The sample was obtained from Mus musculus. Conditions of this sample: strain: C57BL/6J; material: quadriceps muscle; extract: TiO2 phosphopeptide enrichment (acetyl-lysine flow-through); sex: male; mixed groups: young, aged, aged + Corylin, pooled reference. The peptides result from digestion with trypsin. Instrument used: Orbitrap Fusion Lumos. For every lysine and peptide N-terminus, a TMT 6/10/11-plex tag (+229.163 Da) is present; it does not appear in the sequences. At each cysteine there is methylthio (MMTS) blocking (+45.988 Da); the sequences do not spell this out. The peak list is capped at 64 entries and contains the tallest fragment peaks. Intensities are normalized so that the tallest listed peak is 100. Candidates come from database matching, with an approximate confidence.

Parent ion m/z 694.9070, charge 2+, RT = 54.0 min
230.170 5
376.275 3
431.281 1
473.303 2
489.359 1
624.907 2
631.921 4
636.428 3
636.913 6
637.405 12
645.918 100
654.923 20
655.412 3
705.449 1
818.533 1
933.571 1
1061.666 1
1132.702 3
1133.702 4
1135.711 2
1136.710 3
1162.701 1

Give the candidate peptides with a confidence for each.
SRLS[Phospho]FLK
Match probability: 0.99
Other possibilities: none

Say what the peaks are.
376.28 [y1], 489.36 [y2], 636.43 [y3], 473.30 [b2], 705.45 [y4-98], 818.53 [y5-98], 655.41 [b4-98], 645.92 [precursor-98^2], 230.17 [intact tag]

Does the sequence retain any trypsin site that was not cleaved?
1, after R2.

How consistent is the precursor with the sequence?
The m/z should be 694.9070 in theory, so the error is 0.0 ppm.

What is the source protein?
Junctophilin-2 (Jph2, Q9ET78), residues 237 to 243.

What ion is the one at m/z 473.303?
Ion b2 is the peak at m/z 473.303: the first 2 residues (SR), charge 1+.